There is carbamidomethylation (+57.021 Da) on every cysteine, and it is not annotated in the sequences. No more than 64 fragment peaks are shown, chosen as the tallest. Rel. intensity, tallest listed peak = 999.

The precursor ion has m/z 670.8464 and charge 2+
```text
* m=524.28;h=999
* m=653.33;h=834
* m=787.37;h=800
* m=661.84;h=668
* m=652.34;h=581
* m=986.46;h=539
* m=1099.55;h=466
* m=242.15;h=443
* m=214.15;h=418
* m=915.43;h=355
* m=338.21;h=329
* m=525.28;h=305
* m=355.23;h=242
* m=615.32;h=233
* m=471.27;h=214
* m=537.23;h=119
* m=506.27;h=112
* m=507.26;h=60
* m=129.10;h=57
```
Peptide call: QLLAQGDGSPQAR [confident]
Chemical formula: C55H93N19O20; Calculated monoisotopic mass: 1339.6844 Da; Precursor error: -4.6 ppm; Explained intensity: 61%; Neutral mass: 1339.678 Da; Stretches of unproven order: Q1-L2, G6-D7, G8-S9, P10-R13
Annotated peaks: 787.37 [y8], 661.84 [prec-H2O++], 986.46 [y10], 1099.55 [y11], 242.15 [b2], 214.15 [a2], 915.43 [y9], 338.21 [b3-NH3], 355.23 [b3], 615.32 [y6], 471.27 [y4]

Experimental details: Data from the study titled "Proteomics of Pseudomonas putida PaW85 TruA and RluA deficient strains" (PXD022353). The specimen is from Pseudomonas putida KT2440. Experimental condition: strain: PaW85 (KT2440 isogenic); material: whole cells; genotype: truA deletion; medium: M9 glucose + casamino acids; time: mid-log phase. Digestion: trypsin. Instrument = LTQ Orbitrap XL.